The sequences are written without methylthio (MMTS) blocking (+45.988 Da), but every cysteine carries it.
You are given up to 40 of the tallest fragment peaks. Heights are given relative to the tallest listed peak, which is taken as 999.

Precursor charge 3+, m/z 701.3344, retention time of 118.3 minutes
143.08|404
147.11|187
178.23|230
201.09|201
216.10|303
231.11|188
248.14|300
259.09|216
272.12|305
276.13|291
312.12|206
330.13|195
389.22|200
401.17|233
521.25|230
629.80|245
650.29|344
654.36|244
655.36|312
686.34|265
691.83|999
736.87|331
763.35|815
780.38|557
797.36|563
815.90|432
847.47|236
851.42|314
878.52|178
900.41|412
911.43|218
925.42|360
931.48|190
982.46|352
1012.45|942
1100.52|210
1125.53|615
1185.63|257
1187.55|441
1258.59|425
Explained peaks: y1 +K at 147.11 | y6 at 763.35 | y7 +H at 900.41 | y9 +SI at 1100.52 | y10 +S at 1187.55 | y11 +A at 1258.59 | y11^2+ at 629.80 | y12^2+ +L at 686.34 | y13^2+ +T at 736.87 | y14^2+ +S at 780.38 | y15^2+ +A at 815.90 | y16^2+ +A at 851.42 | b2 +AA at 143.08 | b3 +E at 272.12 | b4 +E at 401.17 | internal-AEE-H2O at 312.12 | internal-AEE at 330.13
Suggested sequence: AAEEAASTLASSIHPEQCIK
Estimated probability: 99%
Competing matches: n/a
Modified residues: only the fixed ones
Molecular formula: C87H144N24O32S2
Monoisotopic mass: 2100.9820 Da
Mass error: -0.3 ppm
Explained intensity: 43%
Bonds covered: 13 of 19
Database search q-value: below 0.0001
Source protein: CLIP-associating protein 1 (Clasp1, Q80TV8)
Species: Mus musculus
Measured neutral mass: 2100.981 Da
Further peaks fit a co-eluting peptide: QFLSQFEMQSR (2+), giving b2 at 276.13 | b3 at 389.22 | y4 at 521.25 | y5 at 650.29 | y6 at 797.36 | y7 at 925.42 | y8 at 1012.45 | y9 at 1125.53

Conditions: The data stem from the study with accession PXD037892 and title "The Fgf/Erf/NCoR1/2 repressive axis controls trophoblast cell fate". Sample source (organism): Mus musculus. Sample conditions: strain: TSGFP trophoblast stem cell line; material: trophoblast stem cells; genotype: Tbl1x-3xFlag overexpression; treatment: PD0325901; dose: 3 µM; extract: anti-FLAG co-immunoprecipitation of nuclear extract, on-bead digest; method: Orbitrap Fusion Lumos. Proteins were proteolysed with trypsin. Dissociation method: HCD.